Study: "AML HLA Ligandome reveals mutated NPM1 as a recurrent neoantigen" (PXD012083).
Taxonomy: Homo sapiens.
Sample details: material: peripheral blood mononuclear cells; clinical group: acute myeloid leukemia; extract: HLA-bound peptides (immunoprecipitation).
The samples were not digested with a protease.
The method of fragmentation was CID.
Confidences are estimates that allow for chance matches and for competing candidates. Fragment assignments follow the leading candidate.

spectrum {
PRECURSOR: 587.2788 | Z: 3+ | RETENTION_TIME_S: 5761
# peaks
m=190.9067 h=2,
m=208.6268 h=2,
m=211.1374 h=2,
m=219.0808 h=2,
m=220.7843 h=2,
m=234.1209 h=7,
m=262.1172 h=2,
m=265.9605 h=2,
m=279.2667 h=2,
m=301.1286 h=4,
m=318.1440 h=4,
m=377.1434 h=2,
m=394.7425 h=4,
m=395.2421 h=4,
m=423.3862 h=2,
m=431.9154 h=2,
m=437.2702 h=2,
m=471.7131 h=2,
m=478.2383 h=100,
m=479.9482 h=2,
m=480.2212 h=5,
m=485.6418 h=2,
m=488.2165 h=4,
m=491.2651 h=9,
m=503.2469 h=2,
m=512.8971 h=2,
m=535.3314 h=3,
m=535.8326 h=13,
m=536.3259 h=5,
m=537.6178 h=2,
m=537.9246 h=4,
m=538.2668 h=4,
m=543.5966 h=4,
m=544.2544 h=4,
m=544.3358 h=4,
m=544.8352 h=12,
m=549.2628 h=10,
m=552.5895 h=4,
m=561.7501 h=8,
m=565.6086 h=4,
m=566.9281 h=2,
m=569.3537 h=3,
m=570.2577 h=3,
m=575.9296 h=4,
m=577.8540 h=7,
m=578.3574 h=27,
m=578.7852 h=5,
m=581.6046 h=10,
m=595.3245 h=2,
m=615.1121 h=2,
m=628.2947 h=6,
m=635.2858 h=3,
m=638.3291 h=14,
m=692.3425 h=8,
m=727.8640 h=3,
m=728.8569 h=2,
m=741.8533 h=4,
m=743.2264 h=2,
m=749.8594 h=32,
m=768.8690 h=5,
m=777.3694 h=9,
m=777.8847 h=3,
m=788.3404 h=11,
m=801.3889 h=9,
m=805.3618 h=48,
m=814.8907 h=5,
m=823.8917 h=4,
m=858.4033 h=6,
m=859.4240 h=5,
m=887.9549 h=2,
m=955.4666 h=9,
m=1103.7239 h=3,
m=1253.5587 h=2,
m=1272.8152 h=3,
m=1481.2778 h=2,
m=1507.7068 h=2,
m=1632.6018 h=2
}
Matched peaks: 491.2651 is y5, 638.3291 is y6 +F, 801.3889 is y7 +Y, 858.4033 is y8 +G, 955.4666 is y9 +P, 478.2383 is y9^2, 628.2947 is y11^2 +YH, 692.3425 is y12^2 +K, 749.8594 is y13^2 +D, 549.2628 is y14^3 +F, 262.1172 is b2 +NF, 377.1434 is b3 +D, 805.3618 is b6 +KYH, 480.2212 is b8^2 +PG, 561.7501 is b9^2 +Y, 635.2858 is b10^2 +F, 777.3694 is b13^2 +GKV, 814.8907 is y14-NH3^2, 488.2165 is b4-NH3, 788.3404 is b6-NH3, 471.7131 is b8-NH3^2, 768.8690 is b13-NH3^2, 234.1209 is a2, 581.6046 is parent-NH3^3, 301.1286 is int(YH), 318.1440 is int(PGY)
Top candidate: NFDKYHPGYFGKVGM, probability 99%
PTMs: none
Theoretical neutral mass: 1758.8188 Da
Precursor error: -2.4 ppm
Intensity explained: 63%
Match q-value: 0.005
From protein: Large ribosomal subunit protein uL15 (RPL27A, P46776)
Position in protein: 44-58